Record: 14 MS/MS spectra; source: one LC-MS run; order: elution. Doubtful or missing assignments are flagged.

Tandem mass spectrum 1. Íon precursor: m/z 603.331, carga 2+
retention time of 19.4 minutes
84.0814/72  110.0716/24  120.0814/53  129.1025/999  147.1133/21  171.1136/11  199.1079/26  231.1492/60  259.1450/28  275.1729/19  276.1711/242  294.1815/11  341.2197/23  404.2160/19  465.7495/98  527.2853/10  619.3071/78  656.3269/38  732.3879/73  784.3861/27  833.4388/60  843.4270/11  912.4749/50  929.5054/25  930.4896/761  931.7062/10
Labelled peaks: {"y1": 147.1133, "y2": 275.1729, "y3": 404.2160, "y5": 619.3071, "y6": 732.3879, "y7": 833.4388, "y8": 930.4896, "y8^2": 465.7495, "b2": 276.1711, "b5^2": 294.1815, "y1-18": 129.1025, "y8-18": 912.4749, "b2-17": 259.1450, "int PT-28": 171.1136, "int PT": 199.1079, "int PTLSQ": 527.2853, "int PTLSQQ(deam)": 656.3269, "imm(K-17)": 84.0814, "imm(F)": 120.0814}
Ranking:
#1 FKPTLSQQ(deam)QK | 0.90
Molecular formula: C54H88N14O17; Theoretical neutral mass: 1204.6452 Da; Intensity explained: 94%; Backbone bonds with an ion: 7 of 9; Neutral mass: 1204.647 Da; Stretches of unproven order: F1-K2, S6-Q7

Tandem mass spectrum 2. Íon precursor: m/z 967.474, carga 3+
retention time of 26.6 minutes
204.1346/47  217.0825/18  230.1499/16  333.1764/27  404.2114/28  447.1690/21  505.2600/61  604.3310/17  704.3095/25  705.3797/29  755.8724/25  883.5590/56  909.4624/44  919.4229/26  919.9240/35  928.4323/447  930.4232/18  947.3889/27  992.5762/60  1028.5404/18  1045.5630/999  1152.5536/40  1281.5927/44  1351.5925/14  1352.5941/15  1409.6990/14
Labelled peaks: {"y4": 604.3310, "b2": 217.0825, "b16^2": 919.9240}
Ranking:
#1 TDEHYTVETDNFSSVLTIKNC(cam)LRR at M+2 | 0.45
#2 TDEHYTVETDNFSSVLTIKN(deam)C(cam)LRR at M+1 | 0.10
The 1 Da shift has two readings: isotope or deamidation.
Neutral mass: 2899.400 Da (M+2 peak)

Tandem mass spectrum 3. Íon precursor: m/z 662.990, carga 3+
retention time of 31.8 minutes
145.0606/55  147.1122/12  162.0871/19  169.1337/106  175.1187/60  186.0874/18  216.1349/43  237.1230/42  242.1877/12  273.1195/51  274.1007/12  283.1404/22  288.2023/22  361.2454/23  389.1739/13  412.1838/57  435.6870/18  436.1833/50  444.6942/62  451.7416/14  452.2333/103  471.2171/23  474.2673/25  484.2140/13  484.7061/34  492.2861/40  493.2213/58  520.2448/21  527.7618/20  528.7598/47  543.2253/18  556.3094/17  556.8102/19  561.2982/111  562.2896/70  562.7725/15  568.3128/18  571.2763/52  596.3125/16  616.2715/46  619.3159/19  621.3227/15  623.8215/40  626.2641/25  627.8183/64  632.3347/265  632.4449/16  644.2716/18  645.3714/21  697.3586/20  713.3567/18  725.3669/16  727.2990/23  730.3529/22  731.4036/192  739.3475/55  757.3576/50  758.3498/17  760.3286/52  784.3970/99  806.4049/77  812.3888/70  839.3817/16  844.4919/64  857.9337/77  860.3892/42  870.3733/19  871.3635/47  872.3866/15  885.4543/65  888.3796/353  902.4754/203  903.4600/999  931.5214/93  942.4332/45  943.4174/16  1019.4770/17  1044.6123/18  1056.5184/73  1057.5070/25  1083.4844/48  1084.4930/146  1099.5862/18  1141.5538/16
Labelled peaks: {"y1": 147.1122, "y3": 361.2454, "y4": 492.2861, "y5": 621.3227, "y7": 806.4049, "y8": 903.4600, "y8^2": 452.2333, "y10": 1099.5862, "y15^2": 857.9337, "b2": 145.0606, "b3": 273.1195, "b7": 760.3286, "b8": 888.3796, "b8^2": 444.6942, "b9^2": 493.2213, "b10": 1084.4930, "y2-18": 242.1877, "y4-18": 474.2673, "y8-18": 885.4543, "b8-18": 870.3733, "b8-17": 871.3635, "b8-18^2": 435.6870, "b8-17^2": 436.1833, "b9-18^2": 484.2140, "b9-17^2": 484.7061, "b14-18^2": 739.3475, "a8": 860.3892, "int GQ": 186.0874, "int PGQ": 283.1404, "int PGQQ(deam)": 412.1838, "int PGQQ(deam)M": 543.2253, "int PGQQ(deam)MT": 644.2716}
Ranking:
#1 SGQSEDRQPVPGQQ(deam)MTLK | 0.85
#2 SGQSEDRQPVPGQ(deam)QMTLK | 0.10
Positional isomers that this scan does not fully resolve.
Molecular formula: C81H135N25O31S; Theoretical neutral mass: 1985.9477 Da; Intensity explained: 52%; Backbone bonds with an ion: 11 of 17; Species: Homo sapiens; Neutral mass: 1985.948 Da; Stretches of unproven order: S1-G2, S4-R7, G12-Q13, T16-L17

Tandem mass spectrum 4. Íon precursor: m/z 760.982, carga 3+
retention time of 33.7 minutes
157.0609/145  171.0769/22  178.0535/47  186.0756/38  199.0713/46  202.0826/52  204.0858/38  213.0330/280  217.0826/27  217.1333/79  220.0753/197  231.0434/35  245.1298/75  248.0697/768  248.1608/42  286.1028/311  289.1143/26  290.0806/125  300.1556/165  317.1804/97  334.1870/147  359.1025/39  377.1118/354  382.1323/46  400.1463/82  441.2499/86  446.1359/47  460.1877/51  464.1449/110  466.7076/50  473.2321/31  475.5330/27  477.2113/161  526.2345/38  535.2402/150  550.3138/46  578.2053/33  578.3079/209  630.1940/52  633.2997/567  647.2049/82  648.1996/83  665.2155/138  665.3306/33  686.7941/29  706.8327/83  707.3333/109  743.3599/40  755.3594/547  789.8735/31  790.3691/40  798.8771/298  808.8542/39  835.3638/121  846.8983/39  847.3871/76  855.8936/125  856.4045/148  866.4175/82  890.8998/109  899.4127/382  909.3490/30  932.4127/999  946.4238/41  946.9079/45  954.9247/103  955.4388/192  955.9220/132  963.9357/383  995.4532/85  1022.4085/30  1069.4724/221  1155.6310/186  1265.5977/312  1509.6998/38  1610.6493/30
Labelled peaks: -
Ranking: unassigned
Neutral mass: 2279.924 Da

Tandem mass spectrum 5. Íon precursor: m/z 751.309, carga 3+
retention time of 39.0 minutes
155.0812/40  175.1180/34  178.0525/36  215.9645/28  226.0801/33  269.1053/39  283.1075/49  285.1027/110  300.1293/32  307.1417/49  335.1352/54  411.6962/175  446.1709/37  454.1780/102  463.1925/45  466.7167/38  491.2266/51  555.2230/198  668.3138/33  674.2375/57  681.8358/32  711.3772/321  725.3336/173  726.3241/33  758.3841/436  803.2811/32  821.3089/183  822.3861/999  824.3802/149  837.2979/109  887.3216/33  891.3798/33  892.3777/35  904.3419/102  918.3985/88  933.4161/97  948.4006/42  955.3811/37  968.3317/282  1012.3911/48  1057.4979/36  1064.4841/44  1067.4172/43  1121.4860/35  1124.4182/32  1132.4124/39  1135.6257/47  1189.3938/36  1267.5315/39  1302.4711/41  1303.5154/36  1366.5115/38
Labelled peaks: {"y2": 307.1417, "y3": 454.1780, "y4": 555.2230, "y5": 668.3138, "y6": 725.3336, "y7": 822.3861, "y7^2": 411.6962, "y9": 1064.4841, "y10": 1121.4860, "b2": 269.1053, "b7": 837.2979, "b8": 968.3317, "b11": 1302.4711, "y4-64": 491.2266, "y7-64": 758.3841, "y8-17": 933.4161, "y8-18^2": 466.7167, "y11-17": 1267.5315, "int PG": 155.0812, "int GNQ": 300.1293, "int YGN": 335.1352, "int YGNQ": 463.1925}
Ranking:
#1 MHSM(diox)NGFMYGNQPGLTM(ox)C(cam)K | 0.75
#2 M(diox)HSMNGFMYGNQPGLTM(ox)C(cam)K | 0.05
Positional isomers that this scan does not fully resolve.
Species: Homo sapiens; Neutral mass: 2250.905 Da

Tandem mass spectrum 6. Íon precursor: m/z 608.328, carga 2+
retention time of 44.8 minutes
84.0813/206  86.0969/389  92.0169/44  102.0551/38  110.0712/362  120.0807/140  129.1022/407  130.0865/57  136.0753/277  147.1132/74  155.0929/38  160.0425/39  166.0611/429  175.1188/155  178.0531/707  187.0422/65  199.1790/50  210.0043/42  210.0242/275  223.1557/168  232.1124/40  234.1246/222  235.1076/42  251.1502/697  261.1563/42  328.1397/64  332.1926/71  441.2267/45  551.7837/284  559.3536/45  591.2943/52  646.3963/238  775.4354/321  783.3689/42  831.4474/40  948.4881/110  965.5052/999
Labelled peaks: {"y1": 175.1188, "y5": 559.3536, "y6": 646.3963, "y7": 775.4354, "y8": 965.5052, "y9^2": 551.7837, "b2": 251.1502, "b3": 441.2267, "y8-17": 948.4881, "a2": 223.1557, "int HW(kyn)": 328.1397, "imm(L/I)": 86.0969, "imm(E)": 102.0551, "imm(H)": 110.0712}
Ranking:
#1 IHW(kyn)ESASLLR | 0.90
Molecular formula: C54H86N16O16; Theoretical neutral mass: 1214.6408 Da; Intensity explained: 54%; Backbone bonds with an ion: 6 of 9; Species: Homo sapiens; Neutral mass: 1214.641 Da; Stretches of unproven order: A6-L9

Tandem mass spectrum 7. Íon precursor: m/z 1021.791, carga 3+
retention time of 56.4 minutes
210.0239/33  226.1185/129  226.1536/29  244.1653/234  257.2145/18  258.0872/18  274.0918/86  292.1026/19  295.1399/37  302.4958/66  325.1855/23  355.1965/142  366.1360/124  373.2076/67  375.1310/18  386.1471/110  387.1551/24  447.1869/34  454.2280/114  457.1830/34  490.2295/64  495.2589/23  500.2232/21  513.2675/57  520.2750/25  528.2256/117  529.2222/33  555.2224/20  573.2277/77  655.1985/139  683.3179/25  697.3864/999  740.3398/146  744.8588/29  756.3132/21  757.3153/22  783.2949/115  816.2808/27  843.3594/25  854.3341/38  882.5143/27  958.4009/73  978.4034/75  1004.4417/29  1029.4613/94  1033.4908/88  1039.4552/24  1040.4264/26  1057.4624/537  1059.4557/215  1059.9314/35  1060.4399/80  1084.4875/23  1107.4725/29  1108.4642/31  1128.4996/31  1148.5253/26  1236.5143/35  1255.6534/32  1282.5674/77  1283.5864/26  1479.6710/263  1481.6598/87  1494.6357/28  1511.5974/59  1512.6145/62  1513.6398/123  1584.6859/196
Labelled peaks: {"y2": 244.1653, "y3": 373.2076, "y6": 697.3864, "y8": 882.5143, "y9": 1033.4908, "y10": 1148.5253, "y13": 1479.6710, "y13^2": 740.3398, "b4": 520.2750, "b6": 843.3594, "b7": 958.4009, "b8": 1057.4624, "b10": 1282.5674, "b12": 1513.6398, "b12^2": 757.3153, "b13": 1584.6859, "y2-18": 226.1536, "y3-18": 355.1965, "b8-18": 1039.4552, "b8-17": 1040.4264, "a8": 1029.4613, "int PQ": 226.1185, "int VPQ": 325.1855, "int C(cam)DV": 375.1310, "int PQC(cam)": 386.1471, "int PSFD": 447.1869, "int PQVE": 454.2280, "int PQC(cam)A": 457.1830, "int PQC(cam)AA": 528.2256, "int PSFDC(triox)G": 655.1985}
Ranking:
#1 KLYDYC(cam)DVPQC(cam)AAPSFDC(triox)GKPQVEPK | 0.75
Neutral mass: 3062.351 Da

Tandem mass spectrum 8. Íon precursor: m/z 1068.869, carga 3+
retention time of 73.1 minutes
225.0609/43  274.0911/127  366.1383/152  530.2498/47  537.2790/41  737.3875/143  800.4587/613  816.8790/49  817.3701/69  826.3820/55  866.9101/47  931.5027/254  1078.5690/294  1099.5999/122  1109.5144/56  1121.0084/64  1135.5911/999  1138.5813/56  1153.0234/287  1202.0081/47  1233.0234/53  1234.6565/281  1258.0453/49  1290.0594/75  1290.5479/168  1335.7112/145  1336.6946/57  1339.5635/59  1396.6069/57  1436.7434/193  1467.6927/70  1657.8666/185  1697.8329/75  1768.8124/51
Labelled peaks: {"y7": 800.4587, "y8": 931.5027, "y9": 1078.5690, "y10": 1135.5911, "y11": 1234.6565, "y12": 1335.7112, "y13": 1436.7434, "b5": 537.2790, "b7": 737.3875, "b10": 1109.5144, "b13": 1396.6069, "b14": 1467.6927, "b17": 1768.8124, "b16-18^2": 826.3820}
Ranking:
#1 HQGTITVNEEGTQ(deam)ATTVTTVGFMPLSTQVR | 0.45
#2 HQGTITVNEEGTQATTVTTVGFMPLSTQVR at M+1 | 0.40
The 1 Da shift has two readings: isotope or deamidation.
Species: Homo sapiens; Neutral mass: 3203.585 Da

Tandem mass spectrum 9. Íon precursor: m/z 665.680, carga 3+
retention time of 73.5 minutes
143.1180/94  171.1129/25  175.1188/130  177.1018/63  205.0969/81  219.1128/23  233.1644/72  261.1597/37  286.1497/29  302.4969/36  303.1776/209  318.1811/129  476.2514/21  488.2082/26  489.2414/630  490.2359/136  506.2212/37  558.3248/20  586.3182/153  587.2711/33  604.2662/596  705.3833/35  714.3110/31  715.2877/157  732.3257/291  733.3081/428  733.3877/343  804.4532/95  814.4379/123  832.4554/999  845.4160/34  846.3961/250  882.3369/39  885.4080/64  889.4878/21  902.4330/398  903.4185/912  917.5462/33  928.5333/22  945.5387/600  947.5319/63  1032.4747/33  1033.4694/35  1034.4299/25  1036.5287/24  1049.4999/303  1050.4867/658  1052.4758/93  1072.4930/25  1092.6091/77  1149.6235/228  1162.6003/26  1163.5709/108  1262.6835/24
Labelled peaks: {"y1": 175.1188, "y2": 303.1776, "y4": 489.2414, "y5": 604.2662, "y6": 733.3081, "y7": 846.3961, "y8": 903.4185, "y9": 1050.4867, "y10": 1163.5709, "b6": 586.3182, "b7": 733.3877, "b8": 832.4554, "b9": 945.5387, "b10": 1092.6091, "b11": 1149.6235, "y2-17": 286.1497, "y8-18": 885.4080, "y9-18": 1032.4747, "b8-18": 814.4379, "a6": 558.3248, "a9": 917.5462, "int GI-28": 143.1180, "int GI": 171.1129, "int FG-28": 177.1018, "int FG": 205.0969, "int AF": 219.1128, "int IF-28": 233.1644, "int IF": 261.1597, "int AFV": 318.1811, "y9-18 13C": 1033.4694}
Ranking:
#1 KVEGTAFVIFGIQ(deam)DGEQR | 0.85
#2 KVEGTAFVIFGIQDGEQR at M+1 | 0.05
The 1 Da shift has two readings: isotope or deamidation.
Molecular formula: C89H139N23O29; Theoretical neutral mass: 1994.0109 Da; Intensity explained: 78%; Backbone bonds with an ion: 11 of 17; Species: Homo sapiens; Neutral mass: 1994.018 Da; Stretches of unproven order: K1-A6, G15-E16

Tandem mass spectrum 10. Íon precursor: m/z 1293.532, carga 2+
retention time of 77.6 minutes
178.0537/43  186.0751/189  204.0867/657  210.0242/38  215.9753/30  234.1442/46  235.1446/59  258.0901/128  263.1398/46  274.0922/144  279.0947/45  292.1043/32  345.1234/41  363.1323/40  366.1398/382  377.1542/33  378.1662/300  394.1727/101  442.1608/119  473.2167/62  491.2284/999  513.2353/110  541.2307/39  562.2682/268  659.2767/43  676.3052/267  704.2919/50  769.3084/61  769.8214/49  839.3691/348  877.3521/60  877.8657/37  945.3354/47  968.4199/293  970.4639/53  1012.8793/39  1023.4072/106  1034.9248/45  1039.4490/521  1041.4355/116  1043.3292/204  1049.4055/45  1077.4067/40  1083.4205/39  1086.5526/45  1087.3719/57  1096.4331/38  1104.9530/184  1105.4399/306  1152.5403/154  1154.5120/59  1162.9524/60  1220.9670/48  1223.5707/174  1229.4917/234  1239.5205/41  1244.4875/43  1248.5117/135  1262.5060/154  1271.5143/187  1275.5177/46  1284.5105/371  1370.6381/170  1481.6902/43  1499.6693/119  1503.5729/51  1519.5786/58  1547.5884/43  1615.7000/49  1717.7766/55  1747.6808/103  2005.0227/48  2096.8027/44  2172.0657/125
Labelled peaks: {"y2": 234.1442, "y3": 394.1727, "y4": 491.2284, "y5": 562.2682, "y6": 676.3052, "y7": 839.3691, "y8": 968.4199, "y9": 1039.4490, "y10": 1152.5403, "y11": 1223.5707, "y12": 1370.6381, "y13": 1499.6693, "y17^2": 1023.4072, "y18^2": 1104.9530, "b2": 263.1398, "b3": 378.1662, "b4": 541.2307, "b5": 704.2919, "b8": 1087.3719, "b12": 1547.5884, "b14": 1747.6808, "y3-17": 377.1542, "y4-18": 473.2167, "y6-17": 659.2767, "y13-18": 1481.6902, "y18-17^2": 1096.4331, "a2": 235.1446, "a4": 513.2353, "precursor-18^2": 1284.5105, "int PC(cam)": 258.0901, "int YD": 279.0947, "int PC(cam)S": 345.1234, "int YDY": 442.1608}
Ranking:
#1 VYDYYETDEFAIAEYNAPC(cam)SK + a potassium ion in place of a proton (+37.956 Da) (site open) | 0.90
Species: Homo sapiens; Neutral mass: 2585.049 Da

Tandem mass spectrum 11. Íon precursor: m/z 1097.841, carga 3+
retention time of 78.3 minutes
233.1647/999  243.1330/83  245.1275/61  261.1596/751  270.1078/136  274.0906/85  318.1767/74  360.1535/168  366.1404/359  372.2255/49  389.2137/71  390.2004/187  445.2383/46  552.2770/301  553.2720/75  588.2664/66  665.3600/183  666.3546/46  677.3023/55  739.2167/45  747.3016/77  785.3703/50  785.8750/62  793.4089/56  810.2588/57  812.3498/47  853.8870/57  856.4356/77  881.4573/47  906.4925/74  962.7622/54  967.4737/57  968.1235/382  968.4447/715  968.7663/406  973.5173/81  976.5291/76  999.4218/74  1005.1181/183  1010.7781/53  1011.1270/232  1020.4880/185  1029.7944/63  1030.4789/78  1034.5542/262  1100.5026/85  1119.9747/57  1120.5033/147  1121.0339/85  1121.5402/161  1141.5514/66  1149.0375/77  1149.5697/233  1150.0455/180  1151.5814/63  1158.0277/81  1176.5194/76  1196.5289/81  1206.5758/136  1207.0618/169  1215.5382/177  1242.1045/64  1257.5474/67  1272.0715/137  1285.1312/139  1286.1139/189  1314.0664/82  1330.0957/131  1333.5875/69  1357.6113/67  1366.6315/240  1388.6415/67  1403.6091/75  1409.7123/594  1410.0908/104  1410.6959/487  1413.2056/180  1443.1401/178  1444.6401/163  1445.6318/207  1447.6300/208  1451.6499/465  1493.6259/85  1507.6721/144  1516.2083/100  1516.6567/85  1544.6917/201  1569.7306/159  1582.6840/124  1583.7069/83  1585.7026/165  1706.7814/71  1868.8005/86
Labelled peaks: {"y3": 318.1767, "y4": 389.2137, "y5": 552.2770, "y6": 665.3600, "y7": 793.4089, "y8": 906.4925, "y9": 1034.5542, "y10": 1149.5697, "y12": 1409.7123, "y13": 1569.7306, "y13^2": 785.3703, "y14": 1706.7814, "y14^2": 853.8870, "y16^2": 967.4737, "y18^2": 1100.5026, "y19^2": 1158.0277, "y20^2": 1215.5382, "y21^2": 1272.0715, "y24^2": 1451.6499, "y25^2": 1516.2083, "b2": 261.1596, "b3": 390.2004, "b13": 1585.7026, "b21^2": 1314.0664, "b25^2": 1544.6917, "y8-17^2": 445.2383, "y19-18^2": 1149.0375, "y25-17^2": 1507.6721, "b23-18^2": 1443.1401, "a2": 233.1647, "int LE": 243.1330, "int PF": 245.1275, "int PFD": 360.1535, "int PFDID": 588.2664, "y13^2 13C": 785.8750}
Ranking:
#1 FLEPFDIDDHQ(deam)QVHC(cam)PYDQLQIYANGK | 0.50
#2 FLEPFDIDDHQQ(deam)VHC(cam)PYDQLQIYANGK | 0.45
Positional isomers that this scan does not fully resolve.
Species: Homo sapiens; Neutral mass: 3290.501 Da

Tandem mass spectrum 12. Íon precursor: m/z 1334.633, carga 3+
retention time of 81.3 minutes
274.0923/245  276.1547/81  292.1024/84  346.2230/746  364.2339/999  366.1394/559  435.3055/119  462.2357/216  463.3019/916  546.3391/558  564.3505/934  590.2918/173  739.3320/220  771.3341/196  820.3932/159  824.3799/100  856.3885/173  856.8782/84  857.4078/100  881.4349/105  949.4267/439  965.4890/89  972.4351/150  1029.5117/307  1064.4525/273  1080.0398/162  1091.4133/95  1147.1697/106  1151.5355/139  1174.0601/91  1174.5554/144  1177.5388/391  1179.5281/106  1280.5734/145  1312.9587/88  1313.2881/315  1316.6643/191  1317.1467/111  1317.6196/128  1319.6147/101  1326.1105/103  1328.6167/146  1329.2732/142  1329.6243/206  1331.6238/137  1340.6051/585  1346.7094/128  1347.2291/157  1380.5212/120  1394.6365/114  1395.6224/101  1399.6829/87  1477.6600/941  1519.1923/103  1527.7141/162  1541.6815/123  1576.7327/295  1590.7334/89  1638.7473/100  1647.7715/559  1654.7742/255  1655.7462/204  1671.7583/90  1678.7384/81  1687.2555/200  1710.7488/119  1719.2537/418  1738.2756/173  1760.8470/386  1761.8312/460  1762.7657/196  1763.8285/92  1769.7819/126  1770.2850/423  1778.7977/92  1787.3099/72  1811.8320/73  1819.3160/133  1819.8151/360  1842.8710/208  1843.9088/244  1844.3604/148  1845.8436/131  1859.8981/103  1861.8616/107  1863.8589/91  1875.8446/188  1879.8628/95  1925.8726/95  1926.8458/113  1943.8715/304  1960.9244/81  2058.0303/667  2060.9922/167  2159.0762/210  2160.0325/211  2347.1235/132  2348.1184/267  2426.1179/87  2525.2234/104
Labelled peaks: {"y2": 276.1547, "y3": 462.2357, "y4": 590.2918, "y6": 820.3932, "y7": 949.4267, "y8": 1064.4525, "y9": 1177.5388, "y10": 1340.6051, "y11": 1477.6600, "y11^2": 739.3320, "y12": 1576.7327, "y13": 1647.7715, "y13^2": 824.3799, "y14": 1760.8470, "y15": 1859.8981, "y17": 2058.0303, "y17^2": 1029.5117, "y18": 2159.0762, "y18^2": 1080.0398, "y20": 2347.1235, "y20^2": 1174.0601, "y30^2": 1719.2537, "y31^2": 1769.7819, "y32^2": 1819.3160, "y33^2": 1875.8446, "b3": 364.2339, "b4": 463.3019, "b5": 564.3505, "b9": 965.4890, "b11": 1151.5355, "b12": 1280.5734, "b13": 1394.6365, "b14": 1541.6815, "b14^2": 771.3341, "b15": 1654.7742, "b16^2": 856.3885, "b18": 1943.8715, "b18^2": 972.4351, "y15-17": 1842.8710, "y30-17^2": 1710.7488, "b3-18": 346.2230, "b5-18": 546.3391, "b18-64": 1879.8628, "b18-18": 1925.8726, "b18-17": 1926.8458, "b32-17^2": 1761.8312, "a4": 435.3055, "precursor-64^3": 1312.9587, "precursor-17^3": 1328.6167, "y20^2 13C": 1174.5554, "precursor-64^3 13C": 1313.2881, "y31^2 13C": 1770.2850, "y32^2 13C": 1819.8151, "y20 13C": 2348.1184}
Ranking:
#1 HLIVTPSGC(cam)GEQ(deam)NM(ox)IGMTPTVIAVHYLDETEQWEK at M+1 | 0.60
#2 HLIVTPSGC(cam)GEQN(deam)M(ox)IGMTPTVIAVHYLDETEQWEK at M+1 | 0.30
Species: Homo sapiens; Neutral mass: 4000.877 Da (M+1 peak)

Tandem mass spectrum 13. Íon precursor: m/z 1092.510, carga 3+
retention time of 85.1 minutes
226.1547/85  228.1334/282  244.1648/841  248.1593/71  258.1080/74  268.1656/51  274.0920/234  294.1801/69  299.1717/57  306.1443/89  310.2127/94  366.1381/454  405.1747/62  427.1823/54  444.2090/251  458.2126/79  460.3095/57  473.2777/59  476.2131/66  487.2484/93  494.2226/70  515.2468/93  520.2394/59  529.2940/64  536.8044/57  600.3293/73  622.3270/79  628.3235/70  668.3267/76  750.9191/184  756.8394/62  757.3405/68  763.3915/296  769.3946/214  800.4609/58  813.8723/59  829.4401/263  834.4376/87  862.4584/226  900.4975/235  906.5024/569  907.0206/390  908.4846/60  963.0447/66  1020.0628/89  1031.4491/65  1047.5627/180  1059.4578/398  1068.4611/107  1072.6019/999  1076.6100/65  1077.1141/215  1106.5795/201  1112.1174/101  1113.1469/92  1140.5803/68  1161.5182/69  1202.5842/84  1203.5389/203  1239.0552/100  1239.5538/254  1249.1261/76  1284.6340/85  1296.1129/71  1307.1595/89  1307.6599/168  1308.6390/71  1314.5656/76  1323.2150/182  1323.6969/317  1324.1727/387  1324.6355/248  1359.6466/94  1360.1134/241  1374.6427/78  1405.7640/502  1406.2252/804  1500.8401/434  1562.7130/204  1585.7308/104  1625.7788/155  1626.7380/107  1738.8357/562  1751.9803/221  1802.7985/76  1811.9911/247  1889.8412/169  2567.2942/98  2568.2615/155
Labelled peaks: {"y5": 622.3270, "y6": 769.3946, "y9": 1106.5795, "y11": 1308.6390, "y15": 1802.7985, "y16": 1889.8412, "y18^2": 1068.4611, "y22^2": 1239.5538, "y23^2": 1296.1129, "y25^2": 1360.1134, "b2": 228.1334, "b4": 444.2090, "b6": 628.3235, "y18-18^2": 1059.4578, "b4-17": 427.1823, "b7-17": 668.3267}
Ranking:
#1 LNTDIAGLASAIDMSTN(deam)YN(deam)SDSLHFSNVFR | 0.85
Molecular formula: C141H215N37O51S; Theoretical neutral mass: 3274.5088 Da; Intensity explained: 16%; Backbone bonds with an ion: 13 of 29; Species: Homo sapiens; Neutral mass: 3274.508 Da; Stretches of unproven order: L1-N2, T3-D4, A9-I12, D13-M14, T16-N19, S20-D21, S22-H24, S26-R30

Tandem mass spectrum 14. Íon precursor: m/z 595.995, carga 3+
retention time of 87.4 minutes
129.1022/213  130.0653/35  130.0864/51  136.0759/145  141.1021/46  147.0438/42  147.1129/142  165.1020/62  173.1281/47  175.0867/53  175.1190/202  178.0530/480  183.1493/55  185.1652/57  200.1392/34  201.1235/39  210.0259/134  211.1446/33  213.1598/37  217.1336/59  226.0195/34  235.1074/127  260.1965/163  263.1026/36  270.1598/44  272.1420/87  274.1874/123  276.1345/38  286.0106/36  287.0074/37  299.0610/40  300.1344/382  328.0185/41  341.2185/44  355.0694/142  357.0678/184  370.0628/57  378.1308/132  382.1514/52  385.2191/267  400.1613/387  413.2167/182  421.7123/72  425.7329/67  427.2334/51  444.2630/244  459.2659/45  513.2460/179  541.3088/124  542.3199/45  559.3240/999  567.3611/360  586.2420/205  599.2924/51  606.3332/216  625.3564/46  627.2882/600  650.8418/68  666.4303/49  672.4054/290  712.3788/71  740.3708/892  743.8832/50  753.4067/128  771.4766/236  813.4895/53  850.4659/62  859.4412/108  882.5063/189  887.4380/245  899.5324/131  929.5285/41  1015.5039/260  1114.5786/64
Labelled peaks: {"y1": 147.1129, "y2": 260.1965, "y4": 559.3240, "y5": 672.4054, "y6": 771.4766, "y7": 899.5324, "b2": 263.1026, "b3": 400.1613, "b4": 513.2460, "b5": 627.2882, "b6": 740.3708, "b7": 887.4380, "b8": 1015.5039, "y1-18": 129.1022, "y1-17": 130.0864, "y3-18": 444.2630, "y7-17": 882.5063, "b3-18": 382.1514, "a2": 235.1074, "a5": 599.2924, "a6": 712.3788, "a7": 859.4412, "int LP-28": 183.1493, "int VL-28": 185.1652, "int LP": 211.1446, "int VL": 213.1598, "int FQ": 276.1345, "int PW(ox)": 300.1344, "int INL": 341.2185, "int LPW(ox)": 413.2167}
Ranking:
#1 DFHINLFQVLPW(ox)LK | 0.70
#2 DFHINLFQVLP(ox)WLK | 0.05
Positional isomers that this scan does not fully resolve.
Neutral mass: 1784.963 Da

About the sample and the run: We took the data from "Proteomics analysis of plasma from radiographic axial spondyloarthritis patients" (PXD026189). Species sampled: Homo sapiens. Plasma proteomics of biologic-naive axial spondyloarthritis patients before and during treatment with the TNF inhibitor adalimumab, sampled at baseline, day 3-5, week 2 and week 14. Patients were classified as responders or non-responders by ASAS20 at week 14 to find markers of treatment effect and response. Sample conditions: material: depleted plasma; time: baseline; treatment: none (pre-treatment); clinical group: axial spondyloarthritis, non-responder. The protein sample was treated with trypsin for digestion. MS used: Q Exactive HF.